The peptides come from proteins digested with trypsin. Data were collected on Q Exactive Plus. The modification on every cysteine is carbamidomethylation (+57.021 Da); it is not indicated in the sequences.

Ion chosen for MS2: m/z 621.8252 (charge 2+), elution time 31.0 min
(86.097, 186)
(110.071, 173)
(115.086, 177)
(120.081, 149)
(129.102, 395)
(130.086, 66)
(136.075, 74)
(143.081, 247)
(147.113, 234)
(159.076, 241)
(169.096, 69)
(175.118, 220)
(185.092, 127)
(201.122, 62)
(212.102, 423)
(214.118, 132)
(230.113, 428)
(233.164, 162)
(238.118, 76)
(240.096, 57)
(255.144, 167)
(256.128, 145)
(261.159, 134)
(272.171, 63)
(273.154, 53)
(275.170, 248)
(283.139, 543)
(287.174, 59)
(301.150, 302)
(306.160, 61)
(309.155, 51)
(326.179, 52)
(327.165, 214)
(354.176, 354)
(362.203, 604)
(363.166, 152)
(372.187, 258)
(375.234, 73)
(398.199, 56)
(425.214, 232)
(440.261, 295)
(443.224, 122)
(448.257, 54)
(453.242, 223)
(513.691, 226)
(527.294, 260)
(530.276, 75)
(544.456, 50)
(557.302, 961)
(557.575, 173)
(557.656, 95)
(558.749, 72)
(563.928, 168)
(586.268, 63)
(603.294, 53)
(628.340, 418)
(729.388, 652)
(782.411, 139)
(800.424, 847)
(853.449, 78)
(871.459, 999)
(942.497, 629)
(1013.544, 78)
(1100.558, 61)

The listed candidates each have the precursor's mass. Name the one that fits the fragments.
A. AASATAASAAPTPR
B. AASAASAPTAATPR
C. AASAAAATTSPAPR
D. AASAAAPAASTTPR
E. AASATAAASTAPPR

AASAAAATTSPAPR (C). Count the b and y ions that match: 8 for A, 10 for B, 16 for C, 12 for D and 10 for E.

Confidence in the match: near certain, 99%
Fragment assignments: 175.12 [y1+], 272.17 [y2+], 440.26 [y4+], 527.29 [y5+], 628.34 [y6+], 729.39 [y7+], 800.42 [y8+], 871.46 [y9+], 942.50 [y10+], 1013.54 [y11+], 1100.56 [y12+], 143.08 [b2+], 230.11 [b3+], 301.15 [b4+], 372.19 [b5+], 443.22 [b6+], 255.14 [y2-NH3+], 326.18 [y3-NH3+], 782.41 [y8-H2O+], 853.45 [y9-H2O+], 212.10 [b3-H2O+], 283.14 [b4-H2O+], 354.18 [b5-H2O+], 425.21 [b6-H2O+], 115.09 [a2+], 273.15 [a4+], 159.08 [AS internal], 169.10 [PA internal], 185.09 [SP internal], 214.12 [AAA internal], 238.12 [SPA-H2O internal], 256.13 [SPA internal]